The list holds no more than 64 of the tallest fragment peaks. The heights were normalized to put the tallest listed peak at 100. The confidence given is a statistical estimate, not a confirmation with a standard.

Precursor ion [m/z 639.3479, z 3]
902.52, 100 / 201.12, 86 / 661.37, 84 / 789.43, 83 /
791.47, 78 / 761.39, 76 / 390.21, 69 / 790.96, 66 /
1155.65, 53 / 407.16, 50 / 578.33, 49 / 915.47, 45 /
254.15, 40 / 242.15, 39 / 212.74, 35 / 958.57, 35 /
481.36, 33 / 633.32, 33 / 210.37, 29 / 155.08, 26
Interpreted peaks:
y3 +GWK: 390.21
y6 +SAI: 661.37
y7 +Q: 789.43
y8 +I: 902.52
y11 +PGV: 1155.65
y11²⁺: 578.33
b2 +LQ: 242.15
b6: 761.39
b8 +PG: 915.47
internal PG: 155.08
internal PGV: 254.15
Possible peptides:
#1 LQEYNIPGVIQSAIGWK - probable
Modifications: none | Calculated mass: 1915.0203 Da | Error: +0.8 ppm | Matched intensity: 60% | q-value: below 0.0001 | Protein: Phosphatidate cytidylyltransferase 2 (Cds2, Q99L43) | Measured neutral mass: 1915.022 Da | Order taken from the database: L1-Q2, E3-I6, P7-G8, S12-I14, G15-K17

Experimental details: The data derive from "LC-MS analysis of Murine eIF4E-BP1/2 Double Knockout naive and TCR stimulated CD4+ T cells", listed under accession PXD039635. The origin of the sample is Mus musculus. The sample: material: CD4+ T cells. The proteins were cleaved with trypsin. The spectra were recorded on Orbitrap Fusion.